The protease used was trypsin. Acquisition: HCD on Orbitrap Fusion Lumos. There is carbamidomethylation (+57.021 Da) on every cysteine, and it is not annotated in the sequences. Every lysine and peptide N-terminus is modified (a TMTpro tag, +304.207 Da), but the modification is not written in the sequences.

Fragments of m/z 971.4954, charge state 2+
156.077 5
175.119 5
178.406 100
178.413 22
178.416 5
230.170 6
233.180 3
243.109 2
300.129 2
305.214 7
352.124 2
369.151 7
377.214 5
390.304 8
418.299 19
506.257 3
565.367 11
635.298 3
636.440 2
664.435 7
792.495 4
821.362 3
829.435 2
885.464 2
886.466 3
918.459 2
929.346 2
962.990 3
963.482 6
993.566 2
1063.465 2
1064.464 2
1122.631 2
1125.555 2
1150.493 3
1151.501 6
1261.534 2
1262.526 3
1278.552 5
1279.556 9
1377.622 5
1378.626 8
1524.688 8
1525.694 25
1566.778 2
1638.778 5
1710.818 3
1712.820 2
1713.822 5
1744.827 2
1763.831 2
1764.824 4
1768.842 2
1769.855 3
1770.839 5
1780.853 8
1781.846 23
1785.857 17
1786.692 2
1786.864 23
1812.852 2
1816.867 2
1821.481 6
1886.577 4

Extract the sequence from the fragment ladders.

The 2+ precursor at m/z 971.4954 corresponds to a neutral mass of 1940.976 Da.

Beginning at water plus a proton (19.018), read the y ions from the C-terminus:
y1 175.119: +156.101 = R
y3 377.214: +202.095 = a gap consistent with A + M, or T + T
y4 506.257: +129.043 = E
y5 635.298: +129.041 = E
y(n) 821.362: +186.064 = a gap consistent with W, or A + D, or E + G
y(n) 1063.465: +242.103 = a gap consistent with N + Q
y(n) 1150.493: +87.028 = S
y(n) 1278.552: +128.059 = Q
y(n) 1377.622: +99.070 = V
y(n) 1524.688: +147.066 = F
Whole peptide (MH+) minus the last y ion: 417.30 = L/I with the terminal +304.21

b ladder (N-terminus first), start = proton (1.007):
b1 418.299: +417.292 = L/I with the terminal +304.21
b2 565.367: +147.068 = F
b3 664.435: +99.068 = V
b4 792.495: +128.060 = Q
b6 993.566: +201.071 = a gap consistent with N + S

Across the two ladders, b 993.566 to the complement of y 1063.465: 114.04 = N
Across the two ladders, b 993.566 to the complement of y 821.362: 128.06 = Q

Reading, N- to C-terminus: LFVQSNQ<gap 186.064>EE<gap 202.095>R (unresolved stretches are given as masses). I and L are not distinguished.

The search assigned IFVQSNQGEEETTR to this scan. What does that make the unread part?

GE accounts for the 186.064 gap (calc. 186.064).
TT accounts for the 202.095 gap (calc. 202.095).
The whole peptide comes to 1940.976 Da, against 1940.976 measured.

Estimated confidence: almost certain
Annotation: 175.12: y(1), 377.21: y(3), 506.26: y(4), 635.30: y(5), 821.36: y(7), 1063.47: y(9), 1150.49: y(10), 1278.55: y(11), 1377.62: y(12), 1524.69: y(13), 418.30: b(1), 565.37: b(2), 664.44: b(3), 792.50: b(4), 993.57: b(6), 1261.53: y(11)-NH3, 390.30: a(1), 636.44: a(3), 962.99: p-NH3^2, 300.13: internal NQG, 305.21: tag ion